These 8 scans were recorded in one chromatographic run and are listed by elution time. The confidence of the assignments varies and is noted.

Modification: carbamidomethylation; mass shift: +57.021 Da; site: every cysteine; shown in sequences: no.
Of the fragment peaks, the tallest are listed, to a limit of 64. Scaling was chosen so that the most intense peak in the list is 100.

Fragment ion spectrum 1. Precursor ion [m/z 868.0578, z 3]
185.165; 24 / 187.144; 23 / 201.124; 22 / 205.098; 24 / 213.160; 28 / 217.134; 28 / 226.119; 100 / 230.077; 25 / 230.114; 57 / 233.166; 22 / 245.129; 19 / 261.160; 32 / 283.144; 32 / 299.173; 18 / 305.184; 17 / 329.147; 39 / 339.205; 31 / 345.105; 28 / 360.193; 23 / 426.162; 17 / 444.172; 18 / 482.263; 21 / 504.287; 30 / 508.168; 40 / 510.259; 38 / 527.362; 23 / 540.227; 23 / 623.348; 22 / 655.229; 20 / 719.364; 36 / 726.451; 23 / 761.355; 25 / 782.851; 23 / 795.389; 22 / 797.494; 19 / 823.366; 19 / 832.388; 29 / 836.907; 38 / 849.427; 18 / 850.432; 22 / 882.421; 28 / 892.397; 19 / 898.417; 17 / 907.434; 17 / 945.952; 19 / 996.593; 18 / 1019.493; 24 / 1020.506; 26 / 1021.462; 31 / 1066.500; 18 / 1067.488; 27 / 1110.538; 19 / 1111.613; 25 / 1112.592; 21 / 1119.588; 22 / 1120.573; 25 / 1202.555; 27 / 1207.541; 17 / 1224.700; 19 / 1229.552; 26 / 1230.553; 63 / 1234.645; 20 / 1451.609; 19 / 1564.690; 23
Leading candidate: GFDPFM[Oxidation]NLVLDESVEECKDGQR selected as M+1 [probable, 85%]; other [unlikely, 15%]
Matched intensity: 12% | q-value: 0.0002 | Residues whose order the peaks leave open: G1-F2, P4-M6, N7-L8, D11-E12, S13-E15, E16-R22
Fragment assignments:
* 892.40 = y7
* 1207.54 = y10
* 1451.61 = y12
* 1564.69 = y13
* 782.85 = y13^2
* 832.39 = y14^2
* 945.95 = y16^2
* 761.36 = y19^3
* 205.10 = b2

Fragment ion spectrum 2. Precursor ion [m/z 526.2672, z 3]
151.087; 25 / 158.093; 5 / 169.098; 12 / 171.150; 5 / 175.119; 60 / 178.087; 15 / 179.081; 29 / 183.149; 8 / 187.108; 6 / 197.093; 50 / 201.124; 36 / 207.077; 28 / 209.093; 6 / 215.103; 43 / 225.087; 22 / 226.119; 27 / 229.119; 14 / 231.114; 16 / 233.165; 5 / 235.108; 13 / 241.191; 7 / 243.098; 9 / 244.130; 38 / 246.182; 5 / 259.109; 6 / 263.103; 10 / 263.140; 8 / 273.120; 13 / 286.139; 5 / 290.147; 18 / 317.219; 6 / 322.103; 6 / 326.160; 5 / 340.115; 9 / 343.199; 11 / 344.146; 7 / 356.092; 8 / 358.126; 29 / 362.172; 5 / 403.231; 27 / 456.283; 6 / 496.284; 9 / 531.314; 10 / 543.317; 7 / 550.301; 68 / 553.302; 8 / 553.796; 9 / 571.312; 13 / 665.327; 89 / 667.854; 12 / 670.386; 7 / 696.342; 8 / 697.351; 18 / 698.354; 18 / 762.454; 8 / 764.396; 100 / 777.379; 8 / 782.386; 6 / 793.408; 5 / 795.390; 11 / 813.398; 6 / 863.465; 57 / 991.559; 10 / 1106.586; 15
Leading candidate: [Acetyl]-EADIDKVVDFIDR [likely, 80%]; other [unlikely, 20%]
Fragment assignments:
* 175.12 = y1
* 290.15 = y2
* 403.23 = y3
* 550.30 = y4
* 665.33 = y5
* 764.40 = y6
* 863.47 = y7
* 991.56 = y8
* 496.28 = y8^2
* 1106.59 = y9
* 553.80 = y9^2
* 667.85 = y11^2
* 243.10 = b2
* 358.13 = b3
* 813.40 = b7
* 158.09 = y1-17
* 273.12 = y2-17
* 225.09 = b2-18
* 340.12 = b3-18
* 795.39 = b7-18
* 215.10 = a2
* 201.12 = int(DI-28)
* 229.12 = int(DI)
* 235.11 = int(DF-28)
* 244.13 = int(DK)
* 263.10 = int(DF)
* 343.20 = int(DKV)
* 344.15 = int(DID)
* 362.17 = int(VDF)
* 456.28 = int(IDKV)

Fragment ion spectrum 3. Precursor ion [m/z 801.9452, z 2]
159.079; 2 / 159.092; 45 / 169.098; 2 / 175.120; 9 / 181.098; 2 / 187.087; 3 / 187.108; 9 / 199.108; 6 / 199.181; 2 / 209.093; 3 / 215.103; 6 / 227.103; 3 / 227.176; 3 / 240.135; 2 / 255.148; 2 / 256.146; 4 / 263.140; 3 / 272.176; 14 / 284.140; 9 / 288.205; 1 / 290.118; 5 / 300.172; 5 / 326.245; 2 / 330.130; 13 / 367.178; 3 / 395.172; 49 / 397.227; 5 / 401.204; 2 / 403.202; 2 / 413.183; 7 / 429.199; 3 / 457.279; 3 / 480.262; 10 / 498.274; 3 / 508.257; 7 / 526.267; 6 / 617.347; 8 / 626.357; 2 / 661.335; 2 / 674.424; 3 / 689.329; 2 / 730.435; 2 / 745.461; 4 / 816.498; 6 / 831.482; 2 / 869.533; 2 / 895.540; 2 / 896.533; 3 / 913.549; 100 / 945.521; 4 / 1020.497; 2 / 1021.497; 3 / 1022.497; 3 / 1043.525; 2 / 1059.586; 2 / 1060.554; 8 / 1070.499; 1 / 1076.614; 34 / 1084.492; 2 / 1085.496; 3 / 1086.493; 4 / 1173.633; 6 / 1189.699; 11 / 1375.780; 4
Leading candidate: EPWLYPAATTALIR selected as M+1 [confident, 99%]
Matched intensity: 75% | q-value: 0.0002 | Residues whose order the peaks leave open: E1-P2, T9-L12
Fragment assignments:
* 175.12 = y1
* 288.21 = y2
* 674.42 = y6
* 745.46 = y7
* 816.50 = y8
* 913.55 = y9
* 457.28 = y9^2
* 1076.61 = y10
* 1189.70 = y11
* 1375.78 = y12
* 227.10 = b2
* 413.18 = b3
* 526.27 = b4
* 689.33 = b5
* 895.54 = y9-18
* 1059.59 = y10-17
* 209.09 = b2-18
* 395.17 = b3-18
* 508.26 = b4-18
* 199.11 = a2
* 498.27 = a4
* 661.34 = a5
* 169.10 = int(PA)
* 199.18 = int(LI-28)
* 227.18 = int(LI)
* 240.14 = int(PAA)
* 256.15 = int(PW-28)
* 272.18 = int(WL-28)
* 284.14 = int(PW)
* 300.17 = int(WL)
* 397.23 = int(PWL)
* 403.20 = int(YPAA)
* 159.09 = Imm-W

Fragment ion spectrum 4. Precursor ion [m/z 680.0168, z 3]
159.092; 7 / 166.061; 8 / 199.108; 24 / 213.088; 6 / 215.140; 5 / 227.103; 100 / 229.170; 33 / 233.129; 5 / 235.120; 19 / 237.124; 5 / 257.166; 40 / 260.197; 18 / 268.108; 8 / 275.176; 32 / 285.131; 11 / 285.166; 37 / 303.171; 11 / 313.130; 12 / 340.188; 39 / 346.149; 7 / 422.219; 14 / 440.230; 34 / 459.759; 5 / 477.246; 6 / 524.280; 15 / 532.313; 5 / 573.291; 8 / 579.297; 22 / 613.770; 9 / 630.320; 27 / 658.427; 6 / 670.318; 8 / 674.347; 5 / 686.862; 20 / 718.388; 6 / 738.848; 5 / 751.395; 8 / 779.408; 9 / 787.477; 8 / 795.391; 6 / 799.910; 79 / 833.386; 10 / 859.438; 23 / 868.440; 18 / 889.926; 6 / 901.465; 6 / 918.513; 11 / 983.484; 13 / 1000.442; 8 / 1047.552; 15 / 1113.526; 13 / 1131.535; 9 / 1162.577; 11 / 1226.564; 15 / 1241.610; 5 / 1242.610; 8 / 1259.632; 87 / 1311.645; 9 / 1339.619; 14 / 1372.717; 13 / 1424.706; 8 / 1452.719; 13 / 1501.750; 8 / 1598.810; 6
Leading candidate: [Acetyl]-LFHPELPDEMEREILK [likely, 75%]; other [unlikely, 25%]
Fragment assignments:
* 260.20 = y2
* 658.43 = y5
* 787.48 = y6
* 918.51 = y7
* 459.76 = y7^2
* 1047.55 = y8
* 524.28 = y8^2
* 1162.58 = y9
* 1259.63 = y10
* 630.32 = y10^2
* 1372.72 = y11
* 686.86 = y11^2
* 1501.75 = y12
* 1598.81 = y13
* 799.91 = y13^2
* 868.44 = y14^2
* 579.30 = y14^3
* 303.17 = b2
* 440.23 = b3
* 779.41 = b6
* 833.39 = b13^2
* 889.93 = b14^2
* 1242.61 = y10-17
* 859.44 = y14-18^2
* 422.22 = b3-18
* 275.18 = a2
* 674.35 = precursor-17^3
* 199.11 = int(PE-28)
* 213.09 = int(PD)
* 227.10 = int(PE)
* 235.12 = int(HP)
* 340.19 = int(PEL)
* 477.25 = int(HPEL)

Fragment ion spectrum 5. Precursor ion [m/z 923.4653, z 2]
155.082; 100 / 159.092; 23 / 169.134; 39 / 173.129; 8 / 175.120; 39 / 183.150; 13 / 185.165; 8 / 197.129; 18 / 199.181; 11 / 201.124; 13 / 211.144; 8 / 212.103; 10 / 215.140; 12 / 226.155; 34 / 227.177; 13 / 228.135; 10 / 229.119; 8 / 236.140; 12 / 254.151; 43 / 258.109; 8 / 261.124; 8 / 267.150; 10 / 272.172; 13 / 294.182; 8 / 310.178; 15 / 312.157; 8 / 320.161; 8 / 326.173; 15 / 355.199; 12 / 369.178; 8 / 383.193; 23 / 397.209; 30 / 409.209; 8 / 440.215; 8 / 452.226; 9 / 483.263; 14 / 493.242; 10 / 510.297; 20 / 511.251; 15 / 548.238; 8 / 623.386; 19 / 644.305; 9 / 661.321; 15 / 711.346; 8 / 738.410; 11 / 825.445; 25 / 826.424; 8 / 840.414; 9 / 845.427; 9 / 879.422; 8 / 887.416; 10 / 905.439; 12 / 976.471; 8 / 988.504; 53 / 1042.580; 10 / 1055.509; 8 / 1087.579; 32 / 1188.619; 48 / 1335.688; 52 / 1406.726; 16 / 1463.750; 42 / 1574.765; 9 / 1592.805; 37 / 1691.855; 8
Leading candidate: GPVEGAFTVYSDLLSYK [confident, 99%]
Matched intensity: 71% | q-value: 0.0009 | From protein: Cathepsin B (Q9BLI9) | Residues: 249-265 | Termini: one end was not made by the enzyme | Residues whose order the peaks leave open: G1-P2, Y16-K17
Fragment assignments:
* 310.18 = y2
* 397.21 = y3
* 510.30 = y4
* 623.39 = y5
* 738.41 = y6
* 825.45 = y7
* 988.50 = y8
* 1087.58 = y9
* 1188.62 = y10
* 1335.69 = y11
* 1406.73 = y12
* 1463.75 = y13
* 1592.81 = y14
* 1691.86 = y15
* 155.08 = b2
* 254.15 = b3
* 383.19 = b4
* 440.22 = b5
* 511.25 = b6
* 1574.77 = y14-18
* 236.14 = b3-18
* 493.24 = b6-18
* 226.16 = a3
* 355.20 = a4
* 169.13 = int(PV-28)
* 173.13 = int(TV-28)
* 197.13 = int(PV)
* 199.18 = int(LL-28)
* 201.12 = int(TV)
* 227.18 = int(LL)
* 229.12 = int(VE)
* 258.11 = int(EGA)
* 320.16 = int(AFT)
* 326.17 = int(PVE)

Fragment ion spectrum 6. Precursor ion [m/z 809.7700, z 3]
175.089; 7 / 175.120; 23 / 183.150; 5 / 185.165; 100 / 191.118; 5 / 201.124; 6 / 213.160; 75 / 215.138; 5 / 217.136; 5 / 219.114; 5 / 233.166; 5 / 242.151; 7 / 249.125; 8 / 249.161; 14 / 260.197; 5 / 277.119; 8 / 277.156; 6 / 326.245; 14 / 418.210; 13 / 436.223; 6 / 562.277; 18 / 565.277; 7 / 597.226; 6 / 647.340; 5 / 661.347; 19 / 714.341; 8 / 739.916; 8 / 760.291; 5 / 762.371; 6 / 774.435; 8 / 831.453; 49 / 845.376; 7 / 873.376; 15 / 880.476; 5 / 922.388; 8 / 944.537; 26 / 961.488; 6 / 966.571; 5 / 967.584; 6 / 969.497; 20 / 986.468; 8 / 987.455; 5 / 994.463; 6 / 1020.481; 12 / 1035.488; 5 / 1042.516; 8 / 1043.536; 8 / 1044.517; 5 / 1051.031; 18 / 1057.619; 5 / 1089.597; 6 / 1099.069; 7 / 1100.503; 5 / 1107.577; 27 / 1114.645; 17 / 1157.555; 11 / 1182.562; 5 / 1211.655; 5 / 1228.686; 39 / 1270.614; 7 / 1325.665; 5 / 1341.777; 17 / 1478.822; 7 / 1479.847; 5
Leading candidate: IVLYSQDEHINGLLGLVNCLR selected as M+1 [confident, 99%]
Matched intensity: 66% | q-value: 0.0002 | From protein: Fatty acid synthase (O01678) | Residues: 1337-1357 | Residues whose order the peaks leave open: I1-V2, S5-E8, N18-L20
Fragment assignments:
* 175.12 = y1
* 562.28 = y4
* 661.35 = y5
* 774.44 = y6
* 831.45 = y7
* 944.54 = y8
* 1057.62 = y9
* 1114.65 = y10
* 1228.69 = y11
* 1341.78 = y12
* 1478.82 = y13
* 739.92 = y13^2
* 969.50 = y17^2
* 1051.03 = y18^2
* 1107.58 = y19^2
* 213.16 = b2
* 326.25 = b3
* 1211.66 = y11-17
* 1042.52 = y18-17^2
* 1099.07 = y19-17^2
* 185.17 = a2
* 249.16 = int(LY-28)
* 277.16 = int(LY)

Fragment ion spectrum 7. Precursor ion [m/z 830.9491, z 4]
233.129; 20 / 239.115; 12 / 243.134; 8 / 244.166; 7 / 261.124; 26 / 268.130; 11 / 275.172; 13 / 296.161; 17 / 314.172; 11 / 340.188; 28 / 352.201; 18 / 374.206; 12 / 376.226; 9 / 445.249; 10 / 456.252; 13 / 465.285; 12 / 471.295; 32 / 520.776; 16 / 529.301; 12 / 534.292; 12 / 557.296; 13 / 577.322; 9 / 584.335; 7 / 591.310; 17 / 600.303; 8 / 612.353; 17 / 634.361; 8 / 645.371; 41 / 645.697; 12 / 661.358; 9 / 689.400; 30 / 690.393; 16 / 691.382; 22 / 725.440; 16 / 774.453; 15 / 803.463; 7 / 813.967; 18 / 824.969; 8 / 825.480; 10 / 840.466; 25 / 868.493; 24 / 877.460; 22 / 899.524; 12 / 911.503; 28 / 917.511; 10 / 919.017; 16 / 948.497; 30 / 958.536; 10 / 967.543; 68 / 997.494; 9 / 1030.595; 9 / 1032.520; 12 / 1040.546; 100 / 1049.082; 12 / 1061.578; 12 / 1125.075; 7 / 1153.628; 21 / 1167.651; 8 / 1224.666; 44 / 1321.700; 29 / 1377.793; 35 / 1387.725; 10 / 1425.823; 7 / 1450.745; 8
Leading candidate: none found

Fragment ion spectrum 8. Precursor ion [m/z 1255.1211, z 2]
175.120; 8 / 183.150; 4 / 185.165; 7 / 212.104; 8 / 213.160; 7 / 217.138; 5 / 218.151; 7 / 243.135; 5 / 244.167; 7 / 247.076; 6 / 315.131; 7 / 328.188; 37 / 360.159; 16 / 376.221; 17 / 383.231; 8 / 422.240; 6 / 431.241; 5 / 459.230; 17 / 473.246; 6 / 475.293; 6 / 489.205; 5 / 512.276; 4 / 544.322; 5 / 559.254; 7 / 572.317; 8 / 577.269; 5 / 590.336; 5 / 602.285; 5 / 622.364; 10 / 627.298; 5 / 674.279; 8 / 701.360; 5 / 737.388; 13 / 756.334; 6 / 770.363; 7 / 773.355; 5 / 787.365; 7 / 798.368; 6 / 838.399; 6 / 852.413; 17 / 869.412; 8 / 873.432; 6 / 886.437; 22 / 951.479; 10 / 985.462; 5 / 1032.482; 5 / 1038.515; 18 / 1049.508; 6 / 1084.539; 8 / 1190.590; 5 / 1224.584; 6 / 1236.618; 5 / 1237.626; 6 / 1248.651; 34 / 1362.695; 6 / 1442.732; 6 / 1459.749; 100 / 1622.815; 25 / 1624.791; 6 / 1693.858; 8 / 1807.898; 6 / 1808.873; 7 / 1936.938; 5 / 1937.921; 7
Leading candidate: VLDMIENAYPNPLSVDDFVSAAK selected as M+1 [confident, 99%]
Matched intensity: 75% | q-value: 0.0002 | Residues whose order the peaks leave open: V1-L2, P12-L13, S20-A21, A22-K23
Fragment assignments:
* 218.15 = y2
* 376.22 = y4
* 475.29 = y5
* 622.36 = y6
* 737.39 = y7
* 852.41 = y8
* 951.48 = y9
* 1038.52 = y10
* 1248.65 = y12
* 1362.70 = y13
* 1459.75 = y14
* 1622.82 = y15
* 1693.86 = y16
* 1807.90 = y17
* 1936.94 = y18
* 213.16 = b2
* 328.19 = b3
* 459.23 = b4
* 572.32 = b5
* 701.36 = b6
* 886.44 = b8
* 1049.51 = b9
* 1442.73 = y14-17
* 798.37 = b7-17
* 869.41 = b8-17
* 1032.48 = b9-17
* 185.17 = a2
* 544.32 = a5
* 212.10 = int(PN)
* 243.14 = int(IE)
* 247.08 = int(DM)
* 315.13 = int(ENA)
* 360.16 = int(LDM)
* 422.24 = int(PNPL)
* 473.25 = int(LDMI)
* 489.21 = int(DMIE)
* 512.28 = int(PLSVD)
* 627.30 = int(PLSVDD)

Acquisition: The sample was sourced from Bombyx mori. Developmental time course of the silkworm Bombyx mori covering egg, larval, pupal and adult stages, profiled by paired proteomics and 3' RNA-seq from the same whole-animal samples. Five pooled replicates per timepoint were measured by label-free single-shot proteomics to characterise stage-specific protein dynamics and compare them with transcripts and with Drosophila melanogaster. Recorded for this sample: material: whole animal; time: pupa, day 3 post-pupation; stage: pupa. The digest was prepared with trypsin. Acquisition: HCD on Orbitrap Exploris 480.